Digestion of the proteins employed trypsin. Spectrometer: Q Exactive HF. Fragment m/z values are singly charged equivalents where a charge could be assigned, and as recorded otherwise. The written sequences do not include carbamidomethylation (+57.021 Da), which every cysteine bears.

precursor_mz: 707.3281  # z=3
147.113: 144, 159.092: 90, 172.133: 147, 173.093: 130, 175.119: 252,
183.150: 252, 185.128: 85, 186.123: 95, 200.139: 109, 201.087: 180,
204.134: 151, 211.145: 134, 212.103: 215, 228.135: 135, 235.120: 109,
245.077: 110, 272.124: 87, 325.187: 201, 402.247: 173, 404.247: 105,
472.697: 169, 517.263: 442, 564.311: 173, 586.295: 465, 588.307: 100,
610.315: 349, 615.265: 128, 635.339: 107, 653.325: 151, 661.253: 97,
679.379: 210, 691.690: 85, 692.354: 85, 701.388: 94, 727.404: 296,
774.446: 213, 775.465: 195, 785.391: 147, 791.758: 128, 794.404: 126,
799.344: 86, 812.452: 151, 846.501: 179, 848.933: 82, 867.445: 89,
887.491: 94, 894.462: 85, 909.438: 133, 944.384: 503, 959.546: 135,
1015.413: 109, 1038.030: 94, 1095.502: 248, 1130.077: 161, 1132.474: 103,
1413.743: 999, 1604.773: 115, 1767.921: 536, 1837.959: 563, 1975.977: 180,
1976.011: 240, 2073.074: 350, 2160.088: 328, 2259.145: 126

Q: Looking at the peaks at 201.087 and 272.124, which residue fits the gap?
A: The step is 71.037; alanine (A) has residue mass 71.037 and matches it.

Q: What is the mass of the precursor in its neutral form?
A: That works out to 2118.962 Da: (m/z − 1.00728) × 3.

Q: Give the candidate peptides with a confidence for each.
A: AEAEDVAEPLGEDDGFATVGK 99%

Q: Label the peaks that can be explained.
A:
y11 1095.502
y7 679.379
b2 201.087
y2 204.134
y13²⁺ 653.325
y1 147.113
y9 909.438
a2 173.093
b6 615.265
y8 794.404
y16 1604.773
y4 404.247
y2-H2O 186.123
b3 272.124

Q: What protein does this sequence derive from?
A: Eukaryotic translation initiation factor 3 subunit C (NIP1, A0A366PA69), residues 226 to 246.

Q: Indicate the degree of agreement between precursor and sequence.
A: The m/z calculates to 707.3271, so the error is +1.5 ppm.